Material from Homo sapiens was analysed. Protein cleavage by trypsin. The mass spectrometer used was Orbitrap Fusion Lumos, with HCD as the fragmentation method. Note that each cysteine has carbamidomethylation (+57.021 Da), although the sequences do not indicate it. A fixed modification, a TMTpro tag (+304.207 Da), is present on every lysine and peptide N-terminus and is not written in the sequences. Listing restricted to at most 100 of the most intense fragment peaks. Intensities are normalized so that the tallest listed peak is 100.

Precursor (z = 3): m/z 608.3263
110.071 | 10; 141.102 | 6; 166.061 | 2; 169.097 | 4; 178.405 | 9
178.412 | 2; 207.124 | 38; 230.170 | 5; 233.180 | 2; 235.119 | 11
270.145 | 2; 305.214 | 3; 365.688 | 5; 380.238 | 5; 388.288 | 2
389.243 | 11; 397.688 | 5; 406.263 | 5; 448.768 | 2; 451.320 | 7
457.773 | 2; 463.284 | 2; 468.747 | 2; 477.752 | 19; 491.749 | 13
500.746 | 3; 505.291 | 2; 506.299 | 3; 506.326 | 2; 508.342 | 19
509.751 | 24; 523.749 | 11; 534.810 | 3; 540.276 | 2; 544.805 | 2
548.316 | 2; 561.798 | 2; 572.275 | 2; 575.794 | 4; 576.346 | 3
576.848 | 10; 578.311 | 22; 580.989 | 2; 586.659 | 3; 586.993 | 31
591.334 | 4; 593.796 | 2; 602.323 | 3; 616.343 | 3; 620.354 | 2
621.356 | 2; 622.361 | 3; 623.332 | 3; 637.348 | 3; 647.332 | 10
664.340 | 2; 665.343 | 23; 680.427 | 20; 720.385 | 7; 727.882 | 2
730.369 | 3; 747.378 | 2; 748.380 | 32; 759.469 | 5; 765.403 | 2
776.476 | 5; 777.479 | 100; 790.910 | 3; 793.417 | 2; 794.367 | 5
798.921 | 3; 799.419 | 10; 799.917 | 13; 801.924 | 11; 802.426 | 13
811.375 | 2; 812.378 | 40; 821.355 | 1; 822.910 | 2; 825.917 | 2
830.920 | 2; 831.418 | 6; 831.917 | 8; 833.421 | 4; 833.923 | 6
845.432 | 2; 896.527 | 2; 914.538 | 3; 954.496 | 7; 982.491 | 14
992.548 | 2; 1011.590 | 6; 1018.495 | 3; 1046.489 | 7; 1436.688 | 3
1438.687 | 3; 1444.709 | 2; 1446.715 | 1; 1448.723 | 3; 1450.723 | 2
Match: TGN[Deamidated]SM[Oxidation]PHPATGK, firm
PTMs: deamidation on N3 and oxidation on M5
Chemical formula: C65[13C]14H129N17[15N]4O25S
Calculated monoisotopic mass: 1821.9540 Da
Precursor mass error: +1.7 ppm
Share of listed intensity explained: 64%
Cleavages seen: 10 of 11
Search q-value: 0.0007
Source protein: Treacle protein (TCOF1, Q13428)
Protein positions: 135-146
Taxon: Homo sapiens
Observed mass: 1821.957 Da
Order not fixed by the main ion series: A9-T10
What each peak is:
imm. H: 110.071
internal-PA-CO: 141.102
internal-PA: 169.097
internal-PH-CO: 207.124
internal-PH: 235.119
internal-PAT: 270.145
cleaved tag: 305.214
y5-H2O++: 380.238
y5++: 389.243
b1: 406.263
y6-H2O++: 448.768
y1: 451.320
y6++: 457.773
b2: 463.284
y7++: 506.299
y2: 508.342
b7++: 523.749
b8++: 572.275
b3: 578.311
prec-CH4SO+++: 586.993
y9-CH4SO++: 591.334
prec-H2O+++: 602.323
y9++: 623.332
a4: 637.348
b4-H2O: 647.332
b4: 665.343
y4: 680.427
b5-CH4SO: 748.380
y5-H2O: 759.469
y5: 777.479
b5-H2O: 794.367
b5: 812.378
b6-CH4SO: 845.432
y6-H2O: 896.527
y6: 914.538
b7-CH4SO: 982.491
y7: 1011.590
a7: 1018.495
b7: 1046.489